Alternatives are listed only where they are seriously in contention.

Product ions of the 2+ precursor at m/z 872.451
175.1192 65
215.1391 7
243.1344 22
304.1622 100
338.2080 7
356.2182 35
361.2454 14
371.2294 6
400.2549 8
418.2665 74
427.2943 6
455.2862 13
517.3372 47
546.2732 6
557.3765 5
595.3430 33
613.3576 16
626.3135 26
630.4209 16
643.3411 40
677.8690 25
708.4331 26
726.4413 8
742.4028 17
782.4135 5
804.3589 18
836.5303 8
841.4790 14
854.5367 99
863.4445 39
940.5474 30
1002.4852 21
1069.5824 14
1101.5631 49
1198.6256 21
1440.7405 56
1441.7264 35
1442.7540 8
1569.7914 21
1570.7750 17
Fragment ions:
ion	m/z
y1 +R	175.1192
y2 +E	304.1622
y5 +PIE	643.3411
y6 +V	742.4028
y7 +V	841.4790
y8 +V	940.5474
y9 +E	1069.5824
y11++ +RE	677.8690
b4	546.2732
b6 +EE	804.3589
b8 +VV	1002.4852
b9 +V	1101.5631
b10 +P	1198.6256
b12 +IE	1440.7405
b13 +E	1569.7914
y5-NH3	626.3135
y13-NH3++	782.4135
precursor-H2O++	863.4445
internal IE-CO	215.1391
internal IE	243.1344
Candidates, best first:
* YPEREEVVVPIEER, probability 99%
Calculated mass: 1742.8839 Da | Intensity explained: 55% | Protein: Small ribosomal subunit protein uS4 (rpsD, P56011) | Position in protein: 187-200 | Species: Helicobacter pylori | Measured neutral mass: 1742.887 Da

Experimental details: Conditions of this sample: organism: Helicobacter pylori. Protease used: trypsin.